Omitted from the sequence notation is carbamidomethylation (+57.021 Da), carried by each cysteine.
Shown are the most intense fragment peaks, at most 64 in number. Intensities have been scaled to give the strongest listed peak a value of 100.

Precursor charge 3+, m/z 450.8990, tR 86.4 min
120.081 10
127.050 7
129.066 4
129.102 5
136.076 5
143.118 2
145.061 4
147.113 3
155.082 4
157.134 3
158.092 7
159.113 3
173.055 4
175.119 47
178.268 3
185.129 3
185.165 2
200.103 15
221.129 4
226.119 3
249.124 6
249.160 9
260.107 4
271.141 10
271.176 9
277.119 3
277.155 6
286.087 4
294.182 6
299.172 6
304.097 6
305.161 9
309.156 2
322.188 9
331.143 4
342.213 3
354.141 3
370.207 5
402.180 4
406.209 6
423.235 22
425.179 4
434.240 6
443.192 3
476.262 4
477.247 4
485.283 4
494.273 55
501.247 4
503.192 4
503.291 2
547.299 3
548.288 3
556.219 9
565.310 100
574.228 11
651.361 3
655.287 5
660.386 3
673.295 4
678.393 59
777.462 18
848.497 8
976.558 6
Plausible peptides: none found

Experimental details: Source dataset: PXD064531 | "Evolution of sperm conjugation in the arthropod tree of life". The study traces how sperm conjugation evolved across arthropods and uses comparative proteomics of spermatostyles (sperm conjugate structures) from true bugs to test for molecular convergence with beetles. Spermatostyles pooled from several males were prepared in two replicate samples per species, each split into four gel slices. The sample: organism: Cuerna striata; material: spermatostyles (pooled from several males); extract: SDS-PAGE gel slice, in-gel tryptic digest; fraction: gel slice 3. enzyme=trypsin. Instrument of acquisition: Orbitrap Fusion Lumos.